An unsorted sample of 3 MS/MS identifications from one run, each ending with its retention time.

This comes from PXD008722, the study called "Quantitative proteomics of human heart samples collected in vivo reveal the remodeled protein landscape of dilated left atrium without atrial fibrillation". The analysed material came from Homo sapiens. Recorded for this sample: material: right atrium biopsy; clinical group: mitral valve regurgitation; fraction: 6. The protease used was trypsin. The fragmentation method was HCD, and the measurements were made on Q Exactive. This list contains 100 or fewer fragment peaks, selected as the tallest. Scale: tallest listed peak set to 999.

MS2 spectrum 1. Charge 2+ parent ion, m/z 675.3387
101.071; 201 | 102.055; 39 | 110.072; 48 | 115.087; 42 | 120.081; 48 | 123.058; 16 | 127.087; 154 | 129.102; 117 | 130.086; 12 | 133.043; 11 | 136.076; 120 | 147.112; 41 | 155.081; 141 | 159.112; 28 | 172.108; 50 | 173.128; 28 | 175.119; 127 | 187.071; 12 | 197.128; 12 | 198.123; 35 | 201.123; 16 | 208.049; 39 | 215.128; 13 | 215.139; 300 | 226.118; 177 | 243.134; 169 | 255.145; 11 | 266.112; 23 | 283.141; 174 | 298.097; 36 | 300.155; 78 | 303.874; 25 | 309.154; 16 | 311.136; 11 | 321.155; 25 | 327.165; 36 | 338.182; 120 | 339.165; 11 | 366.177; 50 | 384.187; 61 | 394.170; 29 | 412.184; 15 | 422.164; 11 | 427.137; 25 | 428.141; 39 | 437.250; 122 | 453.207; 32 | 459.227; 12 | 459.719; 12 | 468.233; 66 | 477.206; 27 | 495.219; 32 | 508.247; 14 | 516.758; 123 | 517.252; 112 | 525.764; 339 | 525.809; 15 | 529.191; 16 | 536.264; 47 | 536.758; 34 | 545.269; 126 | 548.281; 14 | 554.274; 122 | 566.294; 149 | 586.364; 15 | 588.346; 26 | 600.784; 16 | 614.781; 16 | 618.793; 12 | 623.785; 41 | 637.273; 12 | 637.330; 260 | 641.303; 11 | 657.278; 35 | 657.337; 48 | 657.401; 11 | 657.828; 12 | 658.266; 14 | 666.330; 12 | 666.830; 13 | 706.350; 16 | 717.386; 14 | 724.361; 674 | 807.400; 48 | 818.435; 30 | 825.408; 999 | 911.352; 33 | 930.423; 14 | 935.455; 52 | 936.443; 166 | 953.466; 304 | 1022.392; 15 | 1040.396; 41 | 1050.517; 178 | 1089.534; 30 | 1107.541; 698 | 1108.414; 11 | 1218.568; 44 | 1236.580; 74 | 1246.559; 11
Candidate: LQ[+0.9840]GPQTSAEVYR, 99%
Identified fragments: 825.41 [y7] | 1107.54 [y10] | 724.36 [y6] | 525.76 [y9^2] | 953.47 [y8] | 215.14 [a2] | 637.33 [y5] | 101.07 [immonium Q] | 1050.52 [y9] | 226.12 [int PQ] | 283.14 [int GPQ] | 243.13 [b2] | 936.44 [y8-NH3] | 127.09 [int GP-CO] | 566.29 [y4] | 155.08 [int GP] | 175.12 [y1] | 545.27 [y10-H2O^2] | 516.76 [y9-H2O^2] | 437.25 [y3] | 554.27 [y10^2] | 338.18 [y2] | 136.08 [immonium Y] | 517.25 [y9-NH3^2] | 300.16 [b3] | 1236.58 [y11] | 468.23 [y8-H2O^2] | 384.19 [int GPQT] | 935.46 [y8-H2O] | 807.40 [y7-H2O] | 1218.57 [y11-H2O] | 102.06 [immonium E] | 327.17 [int PQT] | 198.12 [int PQ-CO] | 1089.53 [y10-H2O] | 321.16 [y2-NH3] | 706.35 [y6-H2O] | 309.15 [int PQT-H2O] | 412.18 [int Q[+0.9840]GPQ] | 548.28 [y4-H2O] | 666.83 [precursor-NH3^2] | 618.79 [y11^2] | 187.07 [int Q[+0.9840]G] | 666.33 [precursor-H2O^2]
RT (min): 24.3

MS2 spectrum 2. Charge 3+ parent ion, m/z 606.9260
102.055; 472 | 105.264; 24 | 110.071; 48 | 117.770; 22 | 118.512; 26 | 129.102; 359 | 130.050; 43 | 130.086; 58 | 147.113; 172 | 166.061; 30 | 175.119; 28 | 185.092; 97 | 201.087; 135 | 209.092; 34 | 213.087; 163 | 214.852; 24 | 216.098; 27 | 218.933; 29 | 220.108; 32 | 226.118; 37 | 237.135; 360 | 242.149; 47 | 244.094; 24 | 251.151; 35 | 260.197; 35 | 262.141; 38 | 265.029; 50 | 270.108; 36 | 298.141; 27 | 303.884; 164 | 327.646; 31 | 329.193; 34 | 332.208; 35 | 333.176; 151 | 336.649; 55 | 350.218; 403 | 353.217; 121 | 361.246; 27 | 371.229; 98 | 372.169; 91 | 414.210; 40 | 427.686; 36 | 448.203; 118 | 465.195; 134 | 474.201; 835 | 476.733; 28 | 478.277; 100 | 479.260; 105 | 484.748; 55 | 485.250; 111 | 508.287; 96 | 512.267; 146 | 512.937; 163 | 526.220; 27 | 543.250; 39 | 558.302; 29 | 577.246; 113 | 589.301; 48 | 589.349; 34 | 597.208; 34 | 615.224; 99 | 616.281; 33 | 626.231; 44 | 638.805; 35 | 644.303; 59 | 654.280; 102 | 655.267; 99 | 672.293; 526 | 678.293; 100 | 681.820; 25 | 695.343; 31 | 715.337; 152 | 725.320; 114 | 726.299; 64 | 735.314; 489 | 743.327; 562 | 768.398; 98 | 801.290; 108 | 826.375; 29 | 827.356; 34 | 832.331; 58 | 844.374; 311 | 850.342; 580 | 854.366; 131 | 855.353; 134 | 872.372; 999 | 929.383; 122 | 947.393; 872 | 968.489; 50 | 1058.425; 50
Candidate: QREEQ[+0.9840]AEPDGTEDADK, 98%
Identified fragments: 872.37 [b7] | 947.39 [y9] | 474.20 [y9^2] | 850.34 [y8] | 743.33 [b6] | 672.29 [b5] | 735.31 [y7] | 102.06 [immonium E] | 129.10 [y1-H2O] | 844.37 [a7] | 147.11 [y1] | 213.09 [int PD] | 715.34 [a6] | 333.18 [y3] | 201.09 [int Q[+0.9840]A] | 465.20 [y9-H2O^2] | 855.35 [b7-NH3] | 854.37 [b7-H2O] | 929.38 [y9-H2O] | 448.20 [y4] | 725.32 [b6-H2O] | 577.25 [y5] | 654.28 [b5-H2O] | 678.29 [y6] | 655.27 [b5-NH3] | 615.22 [int PDGTED] | 185.09 [int PD-CO] | 372.17 [b6^2] | 726.30 [b6-NH3] | 644.30 [a5] | 832.33 [y8-H2O] | 130.09 [y1-NH3] | 336.65 [b5^2] | 1058.43 [y10-H2O] | 414.21 [b3] | 543.25 [b4] | 262.14 [y2] | 270.11 [int PDG] | 427.69 [b7-H2O^2] | 327.65 [b5-H2O^2] | 526.22 [b4-NH3] | 298.14 [int AEP]
RT (min): 9.7

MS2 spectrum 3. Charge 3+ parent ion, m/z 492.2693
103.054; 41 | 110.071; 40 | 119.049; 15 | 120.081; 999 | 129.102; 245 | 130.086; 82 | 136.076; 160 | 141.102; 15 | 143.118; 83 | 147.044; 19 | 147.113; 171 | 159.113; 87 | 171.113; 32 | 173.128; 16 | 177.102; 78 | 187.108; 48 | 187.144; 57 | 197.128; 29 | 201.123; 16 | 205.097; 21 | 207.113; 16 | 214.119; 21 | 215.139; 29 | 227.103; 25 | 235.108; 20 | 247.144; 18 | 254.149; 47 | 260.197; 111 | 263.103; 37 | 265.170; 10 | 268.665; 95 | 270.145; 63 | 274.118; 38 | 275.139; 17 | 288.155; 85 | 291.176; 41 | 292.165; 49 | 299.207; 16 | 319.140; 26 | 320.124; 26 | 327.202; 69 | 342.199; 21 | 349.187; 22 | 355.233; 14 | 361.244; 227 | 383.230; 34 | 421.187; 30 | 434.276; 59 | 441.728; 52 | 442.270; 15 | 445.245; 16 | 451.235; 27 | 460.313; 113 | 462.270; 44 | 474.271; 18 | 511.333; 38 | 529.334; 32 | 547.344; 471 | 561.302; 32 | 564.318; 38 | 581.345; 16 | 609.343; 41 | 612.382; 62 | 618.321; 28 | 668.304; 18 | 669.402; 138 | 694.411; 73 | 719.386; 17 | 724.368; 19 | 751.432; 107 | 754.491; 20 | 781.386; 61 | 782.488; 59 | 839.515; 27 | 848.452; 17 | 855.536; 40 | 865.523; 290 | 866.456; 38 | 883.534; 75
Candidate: YKGIFN[+0.9840]GFSVTLK, 99%
Identified fragments: 120.08 [immonium F] | 547.34 [y5] | 129.10 [y1-H2O] | 361.24 [y3] | 147.11 [y1] | 136.08 [immonium Y] | 460.31 [y4] | 260.20 [y2] | 751.43 [y7] | 159.11 [int SV-CO] | 288.16 [int SVT] | 143.12 [int GI-CO] | 130.09 [y1-NH3] | 177.10 [int GF-CO] | 694.41 [y6] | 270.15 [int SVT-H2O] | 781.39 [b7] | 434.28 [a4] | 187.14 [int TL-CO] | 292.17 [b2] | 187.11 [int SV] | 462.27 [b4] | 609.34 [b5] | 866.46 [y8] | 263.10 [int FN[+0.9840]] | 529.33 [y5-H2O] | 171.11 [int GI] | 215.14 [int TL] | 197.13 [int TL-H2O] | 320.12 [int FN[+0.9840]G] | 349.19 [b3] | 205.10 [int GF] | 235.11 [int FS] | 724.37 [b6] | 275.14 [b2-NH3] | 848.45 [y8-H2O] | 581.35 [a5] | 207.11 [int FS-CO] | 173.13 [int VT-CO] | 201.12 [int VT] | 299.21 [int KGI] | 445.25 [b4-NH3] | 265.17 [y5-H2O^2]
RT (min): 50.8